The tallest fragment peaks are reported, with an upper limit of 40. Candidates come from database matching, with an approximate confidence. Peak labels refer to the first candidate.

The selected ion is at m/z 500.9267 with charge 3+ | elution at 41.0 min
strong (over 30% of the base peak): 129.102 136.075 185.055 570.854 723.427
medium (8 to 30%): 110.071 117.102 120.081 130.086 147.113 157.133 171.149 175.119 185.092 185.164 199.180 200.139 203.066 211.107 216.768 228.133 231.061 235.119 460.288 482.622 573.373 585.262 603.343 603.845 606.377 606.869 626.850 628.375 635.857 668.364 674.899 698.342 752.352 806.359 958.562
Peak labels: 147.113 is y1 | 129.102 is y1-H2O | 130.086 is y1-NH3 | 200.139 is y2-H2O
Putative IDs: {"ASASAQPAALSAEQAK": "tentative, 60%", "KKDFEYSQLQSK": "doubtful, 5%"}

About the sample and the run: The sample was obtained from Mus musculus. The sample was digested using trypsin. The spectra come from Q Exactive HF-X, and fragmentation was by HCD.